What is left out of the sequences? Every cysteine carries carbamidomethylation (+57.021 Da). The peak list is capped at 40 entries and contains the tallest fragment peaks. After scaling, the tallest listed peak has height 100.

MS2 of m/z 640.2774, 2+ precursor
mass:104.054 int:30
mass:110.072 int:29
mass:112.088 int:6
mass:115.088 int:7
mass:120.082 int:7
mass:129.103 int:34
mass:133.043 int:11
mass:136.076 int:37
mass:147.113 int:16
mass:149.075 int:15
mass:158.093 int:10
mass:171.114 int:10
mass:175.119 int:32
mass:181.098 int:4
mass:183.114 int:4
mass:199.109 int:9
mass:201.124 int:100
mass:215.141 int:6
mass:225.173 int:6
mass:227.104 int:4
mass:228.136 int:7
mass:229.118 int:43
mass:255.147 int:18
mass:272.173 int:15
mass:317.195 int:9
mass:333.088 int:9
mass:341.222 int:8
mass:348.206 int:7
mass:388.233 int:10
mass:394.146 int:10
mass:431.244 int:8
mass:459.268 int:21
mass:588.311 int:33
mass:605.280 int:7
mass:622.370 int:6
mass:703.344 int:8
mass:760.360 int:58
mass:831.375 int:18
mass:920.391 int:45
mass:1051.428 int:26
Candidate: DIMCGDEAAAAR
Estimated probability: 0.99
Close rivals: nothing close
Modified residues: only the fixed ones
Error: +5.4 ppm
Explained intensity: 61%
Bond coverage: 9 of 11
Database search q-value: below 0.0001
Organism: Neurospora crassa
Ion assignments:
mass:104.054 int:30 id:imm. M
mass:110.072 int:29 id:none
mass:112.088 int:6 id:imm. R-NH3
mass:115.088 int:7 id:none
mass:120.082 int:7 id:none
mass:129.103 int:34 id:none
mass:133.043 int:11 id:imm. C(cam)
mass:136.076 int:37 id:none
mass:147.113 int:16 id:none
mass:149.075 int:15 id:none
mass:158.093 int:10 id:y1-NH3
mass:171.114 int:10 id:none
mass:175.119 int:32 id:y1
mass:181.098 int:4 id:none
mass:183.114 int:4 id:none
mass:199.109 int:9 id:none
mass:201.124 int:100 id:a2
mass:215.141 int:6 id:none
mass:225.173 int:6 id:none
mass:227.104 int:4 id:none
mass:228.136 int:7 id:none
mass:229.118 int:43 id:b2
mass:255.147 int:18 id:none
mass:272.173 int:15 id:none
mass:317.195 int:9 id:y3
mass:333.088 int:9 id:int(CGD)
mass:341.222 int:8 id:none
mass:348.206 int:7 id:none
mass:388.233 int:10 id:y4
mass:394.146 int:10 id:none
mass:431.244 int:8 id:none
mass:459.268 int:21 id:y5
mass:588.311 int:33 id:y6
mass:605.280 int:7 id:none
mass:622.370 int:6 id:none
mass:703.344 int:8 id:y7
mass:760.360 int:58 id:y8
mass:831.375 int:18 id:none
mass:920.391 int:45 id:y9
mass:1051.428 int:26 id:y10

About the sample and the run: The sample analysed here came from Neurospora crassa. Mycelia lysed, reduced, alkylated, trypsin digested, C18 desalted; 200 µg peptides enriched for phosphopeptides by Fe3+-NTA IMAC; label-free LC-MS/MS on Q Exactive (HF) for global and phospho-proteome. The sample: strain: FGSC 2489; genotype: wild type; medium: Vogel's salts, pre-grown on 2% sucrose; treatment: D-xylose; dose: 2 mM; time: 2 minute. Digested with trypsin.